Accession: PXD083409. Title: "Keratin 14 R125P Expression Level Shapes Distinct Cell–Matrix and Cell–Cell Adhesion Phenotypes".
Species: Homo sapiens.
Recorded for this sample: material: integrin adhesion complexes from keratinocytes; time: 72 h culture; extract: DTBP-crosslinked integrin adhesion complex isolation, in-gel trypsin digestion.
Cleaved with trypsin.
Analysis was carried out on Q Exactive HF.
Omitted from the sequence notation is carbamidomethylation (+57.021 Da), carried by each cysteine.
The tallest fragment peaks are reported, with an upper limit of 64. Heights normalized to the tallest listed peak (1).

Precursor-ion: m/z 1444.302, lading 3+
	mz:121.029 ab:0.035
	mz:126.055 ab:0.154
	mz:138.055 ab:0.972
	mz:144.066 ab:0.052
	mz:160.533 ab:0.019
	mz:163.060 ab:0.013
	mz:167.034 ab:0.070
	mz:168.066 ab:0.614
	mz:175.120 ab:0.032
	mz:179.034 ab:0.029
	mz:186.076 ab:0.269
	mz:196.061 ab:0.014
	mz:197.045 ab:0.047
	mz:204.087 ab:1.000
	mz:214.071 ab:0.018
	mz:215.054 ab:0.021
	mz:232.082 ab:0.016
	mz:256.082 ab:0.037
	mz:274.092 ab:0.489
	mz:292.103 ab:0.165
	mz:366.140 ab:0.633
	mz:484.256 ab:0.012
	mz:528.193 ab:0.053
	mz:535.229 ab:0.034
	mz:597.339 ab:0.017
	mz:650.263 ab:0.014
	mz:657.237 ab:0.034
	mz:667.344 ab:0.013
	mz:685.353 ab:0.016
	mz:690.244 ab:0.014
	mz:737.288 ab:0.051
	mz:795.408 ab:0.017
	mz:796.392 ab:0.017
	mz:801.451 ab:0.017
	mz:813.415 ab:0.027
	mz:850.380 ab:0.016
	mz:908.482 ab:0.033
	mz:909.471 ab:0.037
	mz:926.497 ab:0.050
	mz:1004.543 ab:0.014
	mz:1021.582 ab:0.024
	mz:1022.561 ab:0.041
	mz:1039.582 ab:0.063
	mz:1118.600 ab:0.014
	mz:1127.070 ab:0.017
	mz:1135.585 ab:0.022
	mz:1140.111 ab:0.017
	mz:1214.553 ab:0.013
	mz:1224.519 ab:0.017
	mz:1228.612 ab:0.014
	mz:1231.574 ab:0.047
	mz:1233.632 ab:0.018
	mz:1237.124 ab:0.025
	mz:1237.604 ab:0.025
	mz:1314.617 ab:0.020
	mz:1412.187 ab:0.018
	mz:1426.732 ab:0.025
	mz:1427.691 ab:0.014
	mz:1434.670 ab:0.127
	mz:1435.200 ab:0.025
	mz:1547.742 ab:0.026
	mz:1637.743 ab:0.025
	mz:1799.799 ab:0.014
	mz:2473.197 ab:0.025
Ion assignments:
138.06	HexNAc fragment
144.07	HexNAc fragment
168.07	HexNAc-2H2O
175.12	y1
186.08	HexNAc-H2O
204.09	HexNAc
366.14	HexHexNAc
484.26	INQQ internal
528.19	Hex2HexNAc
535.23	y4
650.26	y5
667.34	b6-18
685.35	b6
737.29	y6
795.41	b7-18
796.39	b7-17
813.42	b7
850.38	y7
908.48	b8-18
909.47	b8-17
926.50	b8
1021.58	b9-18
1022.56	b9-17
1039.58	b9
1135.59	Y0(2+)
1214.55	y11-17
1231.57	y11
1237.12	Y1(2+)
2473.20	Y1
Top hit: IESINQQLLPLGNISDNMDR plus an N-glycan near 2061 Da; its composition is open
Confidence: 0.90